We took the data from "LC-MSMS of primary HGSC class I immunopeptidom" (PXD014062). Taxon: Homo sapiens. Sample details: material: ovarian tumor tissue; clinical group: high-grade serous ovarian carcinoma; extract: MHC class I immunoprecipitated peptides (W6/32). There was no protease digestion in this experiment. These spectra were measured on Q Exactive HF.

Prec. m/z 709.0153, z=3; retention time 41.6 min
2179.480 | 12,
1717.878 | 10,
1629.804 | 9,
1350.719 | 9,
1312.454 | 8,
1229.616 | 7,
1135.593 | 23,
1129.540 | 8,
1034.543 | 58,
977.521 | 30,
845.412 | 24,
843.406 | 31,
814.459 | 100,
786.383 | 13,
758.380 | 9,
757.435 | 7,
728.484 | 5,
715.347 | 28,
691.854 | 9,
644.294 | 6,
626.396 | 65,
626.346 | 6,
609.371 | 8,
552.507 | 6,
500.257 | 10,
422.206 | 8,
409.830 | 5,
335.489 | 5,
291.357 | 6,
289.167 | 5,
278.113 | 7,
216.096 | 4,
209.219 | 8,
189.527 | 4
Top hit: TNRGASQAGM(+15.99)TGYGMPRQIL (99%)
Formula: C87H145N29O29S2 | Calculated monoisotopic mass: 2124.0204 Da | Mass error: +1.7 ppm | Intensity explained: 71% | Bond coverage: 11 of 19 | Precursor neutral mass: 2124.024 Da
Peak identities: 626.396 is y5; 757.435 is y6 +M; 814.459 is y7 +G; 977.521 is y8 +Y; 1034.543 is y9 +G; 1135.593 is y10 +T; 216.096 is b2 +TN; 500.257 is b5 +RGA; 715.347 is b7 +SQ; 786.383 is b8 +A; 843.406 is b9 +G; 422.206 is b9(2+); 609.371 is y5-17; 278.113 is internal-GYG